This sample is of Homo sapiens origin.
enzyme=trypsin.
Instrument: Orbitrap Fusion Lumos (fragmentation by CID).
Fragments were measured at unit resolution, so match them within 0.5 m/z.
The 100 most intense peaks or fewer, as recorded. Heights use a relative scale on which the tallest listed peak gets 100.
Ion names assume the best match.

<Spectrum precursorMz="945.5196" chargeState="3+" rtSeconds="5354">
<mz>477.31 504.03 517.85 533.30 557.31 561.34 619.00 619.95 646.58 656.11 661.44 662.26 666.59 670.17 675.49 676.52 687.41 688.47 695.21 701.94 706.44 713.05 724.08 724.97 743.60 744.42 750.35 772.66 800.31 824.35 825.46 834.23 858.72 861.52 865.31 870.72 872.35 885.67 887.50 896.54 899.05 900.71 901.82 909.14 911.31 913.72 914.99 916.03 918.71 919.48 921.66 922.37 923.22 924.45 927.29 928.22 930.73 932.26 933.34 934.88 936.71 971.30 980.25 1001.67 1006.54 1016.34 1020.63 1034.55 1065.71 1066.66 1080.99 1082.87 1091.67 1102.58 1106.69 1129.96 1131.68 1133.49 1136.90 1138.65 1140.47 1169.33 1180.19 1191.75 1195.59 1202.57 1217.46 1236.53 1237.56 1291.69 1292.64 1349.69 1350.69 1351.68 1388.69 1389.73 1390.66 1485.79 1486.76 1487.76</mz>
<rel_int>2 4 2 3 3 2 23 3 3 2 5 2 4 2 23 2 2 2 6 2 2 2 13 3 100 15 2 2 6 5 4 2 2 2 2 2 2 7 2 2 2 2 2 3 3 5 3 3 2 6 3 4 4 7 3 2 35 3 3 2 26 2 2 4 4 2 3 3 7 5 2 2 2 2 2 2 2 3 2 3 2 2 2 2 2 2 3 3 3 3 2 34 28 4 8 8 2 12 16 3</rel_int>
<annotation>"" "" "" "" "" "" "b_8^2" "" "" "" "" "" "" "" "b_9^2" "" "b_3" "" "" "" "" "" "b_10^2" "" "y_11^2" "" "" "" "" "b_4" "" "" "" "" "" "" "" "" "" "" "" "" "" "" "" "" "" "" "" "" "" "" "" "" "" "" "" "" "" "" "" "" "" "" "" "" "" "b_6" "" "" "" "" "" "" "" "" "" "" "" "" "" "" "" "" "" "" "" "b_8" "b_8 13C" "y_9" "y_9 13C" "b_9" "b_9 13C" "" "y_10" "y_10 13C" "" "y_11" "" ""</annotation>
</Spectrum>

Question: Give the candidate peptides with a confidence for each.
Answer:
- [TMT6plex]-FYFHPISDLPPPEPYVQTTK[TMT6plex] 99%

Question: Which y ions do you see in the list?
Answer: y9, y10 and y11.

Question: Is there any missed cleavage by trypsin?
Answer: No, none.